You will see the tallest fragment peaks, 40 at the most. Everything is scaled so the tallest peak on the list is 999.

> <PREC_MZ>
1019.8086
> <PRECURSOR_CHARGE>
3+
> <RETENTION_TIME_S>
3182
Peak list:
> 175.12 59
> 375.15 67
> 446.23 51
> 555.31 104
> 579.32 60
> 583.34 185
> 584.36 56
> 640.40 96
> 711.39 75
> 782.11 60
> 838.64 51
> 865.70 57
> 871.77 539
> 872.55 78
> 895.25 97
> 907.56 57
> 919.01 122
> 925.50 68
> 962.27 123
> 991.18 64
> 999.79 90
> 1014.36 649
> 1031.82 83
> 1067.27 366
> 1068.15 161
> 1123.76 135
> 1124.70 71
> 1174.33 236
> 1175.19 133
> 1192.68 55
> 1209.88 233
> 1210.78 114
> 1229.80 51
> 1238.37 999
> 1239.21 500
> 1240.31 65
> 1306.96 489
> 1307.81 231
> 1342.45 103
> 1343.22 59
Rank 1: SSEAAHGATLPTRGPELSAQEQMEGMLCR [0.90]
Elemental formula: C124H205N39O45S3
Mass error: -2.4 ppm
Explained intensity: 64%
Protein match: Spectrin beta chain (Sptbn2, Q68FG2)
Location: 2199-2227
Protein's organism: Mus musculus
Precursor neutral mass: 3056.404 Da
Order not shown by the fragments: S2-E3, T9-L10, P11-E16, S18-E24, G25-R29
Matched peaks: 1238.37 (y23 2+) | 871.77 (y24 3+) | 1306.96 (y24 2+) | 1067.27 (y19 2+) | 1174.33 (y21 2+) | 1209.88 (y22 2+) | 583.34 (b6) | 1123.76 (y20 2+ or b12) | 962.27 (y27 3+ or b28 3+) | 919.01 (y26 3+) | 555.31 (a6) | 1342.45 (y25 2+) | 895.25 (y25 3+) | 640.40 (b7) | 711.39 (b8) | 925.50 (b10) | 375.15 (b4) | 991.18 (y28 3+) | 579.32 (y5) | 782.11 (b16 2+) | 907.56 (b10-H2O) | 584.36 (b6 isotope) | 838.64 (b17 2+) | 446.23 (b5)

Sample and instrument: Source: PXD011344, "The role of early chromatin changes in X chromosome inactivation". Sample from Mus musculus. Conditions of this sample: strain: TX1072 female embryonic stem cell line or derived clone; material: embryonic stem cell nuclear extract; extract: anti-FLAG immunoprecipitation, on-bead digest. Proteins were cut into peptides with trypsin. These are HCD spectra acquired on Orbitrap Fusion. Fragments were measured at unit resolution, so match them within 0.5 m/z.